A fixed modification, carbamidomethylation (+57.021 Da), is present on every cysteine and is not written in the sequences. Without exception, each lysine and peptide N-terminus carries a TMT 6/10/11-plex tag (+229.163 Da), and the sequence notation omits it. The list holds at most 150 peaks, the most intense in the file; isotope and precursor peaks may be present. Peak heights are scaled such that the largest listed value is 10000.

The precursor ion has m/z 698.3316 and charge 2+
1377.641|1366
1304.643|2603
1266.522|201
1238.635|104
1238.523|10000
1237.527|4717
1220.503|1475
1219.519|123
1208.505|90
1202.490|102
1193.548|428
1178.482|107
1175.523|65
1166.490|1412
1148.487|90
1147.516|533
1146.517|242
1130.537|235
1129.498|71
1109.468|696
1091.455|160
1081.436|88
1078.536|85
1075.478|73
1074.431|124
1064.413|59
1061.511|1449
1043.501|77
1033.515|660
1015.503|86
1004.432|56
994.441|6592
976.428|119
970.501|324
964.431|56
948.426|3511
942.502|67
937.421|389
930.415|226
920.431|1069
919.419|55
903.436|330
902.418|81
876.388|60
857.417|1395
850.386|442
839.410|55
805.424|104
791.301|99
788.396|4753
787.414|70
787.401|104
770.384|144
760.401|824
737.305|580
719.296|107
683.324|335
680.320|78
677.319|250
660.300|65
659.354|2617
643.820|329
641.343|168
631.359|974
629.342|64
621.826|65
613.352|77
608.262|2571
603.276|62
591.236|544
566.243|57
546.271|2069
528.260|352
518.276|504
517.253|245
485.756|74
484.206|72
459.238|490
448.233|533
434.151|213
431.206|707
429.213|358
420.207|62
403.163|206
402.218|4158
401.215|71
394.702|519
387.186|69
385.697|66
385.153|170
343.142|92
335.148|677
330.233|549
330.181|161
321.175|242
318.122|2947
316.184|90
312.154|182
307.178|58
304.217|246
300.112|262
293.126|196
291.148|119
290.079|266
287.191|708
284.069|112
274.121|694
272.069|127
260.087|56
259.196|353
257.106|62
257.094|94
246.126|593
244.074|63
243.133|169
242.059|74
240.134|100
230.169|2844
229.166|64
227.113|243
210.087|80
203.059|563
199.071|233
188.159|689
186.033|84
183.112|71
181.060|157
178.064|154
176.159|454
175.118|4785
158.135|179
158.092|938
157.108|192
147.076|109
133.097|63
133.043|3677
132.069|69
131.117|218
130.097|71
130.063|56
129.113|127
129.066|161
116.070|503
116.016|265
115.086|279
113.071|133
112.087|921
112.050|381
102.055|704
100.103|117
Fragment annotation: y1 (175.12); y2 (335.15); y3 (448.23); y4 (608.26); y5 (737.31); y6 (850.39); y7 (937.42); y8 (994.44); y9 (1109.47); b1 (287.19); b2 (402.22); b3 (459.24); b4 (546.27); b5 (659.35); b6 (788.40); b7 (948.43); b8 (1061.51); y1-H2O (157.11); y1-NH3 (158.09); y2-NH3 (318.12); y3-NH3 (431.21); y4-NH3 (591.24); y5-H2O (719.30); y8-H2O (976.43); y9-H2O (1091.46); b4-H2O (528.26); b5-H2O (641.34); b6-H2O (770.38); b7-H2O (930.42); b8-H2O (1043.50); a1 (259.20); a4 (518.28); a5 (631.36); a6 (760.40); a7 (920.43); a8 (1033.52); internal LE (243.13); internal CL-CO (246.13); internal DGS (260.09); internal EC-H2O (272.07); internal CL (274.12); internal EC (290.08); internal LEC-H2O (385.15); internal GSLE (387.19); internal LEC (403.16); internal CLC (434.15); imm E (102.06); imm R-NH3 (112.09); imm R (129.11); imm C(cam) (133.04); cleaved tag (230.17)
Likeliest peptide: GDGSLECLCR (confidence 0.99)
PTMs: only the fixed ones
Molecular formula: C52[13C]4H95N16[15N]O20S2
Calculated mass: 1394.6485 Da
Share of listed intensity explained: 61%
Bonds covered: 9 of 9
Protein: Laminin EGF-like domain-containing protein (NEMVEDRAFT_v1g111045, A7SAG7)
Protein's organism: Nematostella vectensis

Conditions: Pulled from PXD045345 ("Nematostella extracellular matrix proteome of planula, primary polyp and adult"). Material from Nematostella vectensis was analysed. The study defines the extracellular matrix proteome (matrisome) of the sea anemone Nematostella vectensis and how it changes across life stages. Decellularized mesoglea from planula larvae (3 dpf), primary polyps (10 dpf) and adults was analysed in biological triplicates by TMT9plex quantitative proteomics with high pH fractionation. Conditions of this sample: material: decellularized mesoglea (extracellular matrix). Digestion enzyme: trypsin. The instrument was Q Exactive.